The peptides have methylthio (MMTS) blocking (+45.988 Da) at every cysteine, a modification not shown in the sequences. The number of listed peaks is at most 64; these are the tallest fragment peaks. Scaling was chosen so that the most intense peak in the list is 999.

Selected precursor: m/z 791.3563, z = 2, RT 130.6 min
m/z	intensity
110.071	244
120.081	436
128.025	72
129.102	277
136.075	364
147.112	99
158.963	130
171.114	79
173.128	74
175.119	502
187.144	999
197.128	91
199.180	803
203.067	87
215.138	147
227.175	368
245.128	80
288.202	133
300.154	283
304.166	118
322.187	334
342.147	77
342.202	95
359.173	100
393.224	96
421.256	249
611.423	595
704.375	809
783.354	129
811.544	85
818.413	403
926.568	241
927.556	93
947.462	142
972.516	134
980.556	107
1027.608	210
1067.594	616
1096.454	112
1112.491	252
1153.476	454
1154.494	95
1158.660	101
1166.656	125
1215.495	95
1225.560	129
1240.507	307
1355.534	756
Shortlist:
1. LLDSGCENPADVFR (prob. 0.99)
PTMs: only the fixed ones
Elemental formula: C66H104N18O23S2
Calculated monoisotopic mass: 1580.6963 Da
Share of listed intensity explained: 48%
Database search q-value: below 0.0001
From protein: Signal recognition particle subunit SRP72 (SRP72, P38688)
Protein positions: 32-45
Observed mass: 1580.698 Da
Fragment assignments: y1 175.119, y2 322.187, y3 421.256, y6 704.375, y7 818.413, y8 947.462, y9 1096.454, y10 1153.476, y11 1240.507, y12 1355.534, b2 227.175, b3 342.202, a2 199.180, DS internal 203.067, immonium F 120.081

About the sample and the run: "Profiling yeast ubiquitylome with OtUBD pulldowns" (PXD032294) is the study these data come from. organism=Saccharomyces cerevisiae. Recorded for this sample: material: whole cell lysate, affinity pulldown eluate; medium: YPD; time: mid-exponential phase. Protease: trypsin. For these measurements the instrument was Q Exactive.